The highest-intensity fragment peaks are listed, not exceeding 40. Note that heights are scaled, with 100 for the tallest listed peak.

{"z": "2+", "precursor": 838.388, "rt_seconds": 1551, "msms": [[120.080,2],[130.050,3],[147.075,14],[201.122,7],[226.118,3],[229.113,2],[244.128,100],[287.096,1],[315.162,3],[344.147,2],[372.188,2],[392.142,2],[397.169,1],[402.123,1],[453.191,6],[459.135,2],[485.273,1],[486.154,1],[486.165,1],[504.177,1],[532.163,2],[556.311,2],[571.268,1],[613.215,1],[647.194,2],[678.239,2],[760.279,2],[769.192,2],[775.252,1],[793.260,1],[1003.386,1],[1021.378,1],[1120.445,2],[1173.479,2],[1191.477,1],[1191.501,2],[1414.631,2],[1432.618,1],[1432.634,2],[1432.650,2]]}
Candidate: DIDNDGFEDVAIGAPQ
Estimated confidence: 0.99
Modifications: none
Intensity explained: 84%
Residues the ladder does not order: D1-I2, N4-D9
Peak identities: y2 244.128 | y1 147.075 | a2 201.122 | y3 315.162 | y1-17 130.050 | y2-18 226.118 | b3 344.147 | b2 229.113 | y4 372.188 | Imm-F 120.080 | internal FED 392.142 | b10 1120.445 | b7-17 760.279 | y6 556.311 | b11-18 1173.479 | b14-18 1414.631 | internal NDG 287.096 | b9 1021.378 | b11 1191.477 | b14 1432.618 | b9-18 1003.386 | b6-17 613.215 | y5 485.273 | internal DNDG 402.123

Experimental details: The biological source of the sample is Homo sapiens. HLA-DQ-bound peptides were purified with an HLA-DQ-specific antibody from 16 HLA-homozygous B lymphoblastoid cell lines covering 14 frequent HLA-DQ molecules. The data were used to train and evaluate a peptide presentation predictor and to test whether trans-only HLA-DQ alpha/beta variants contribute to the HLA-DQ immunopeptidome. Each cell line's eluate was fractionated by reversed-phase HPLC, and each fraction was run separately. Sample conditions: run type: fraction series; strain: IHW09061; material: HLA-homozygous B lymphoblastoid cells; medium: RPMI with 15% fetal bovine serum and sodium pyruvate; extract: HLA-DQ-bound peptides (SPVL3 antibody affinity eluate); fraction: RP-HPLC fraction 22. The samples were not digested with a protease. The measurements were made on TripleTOF 5600.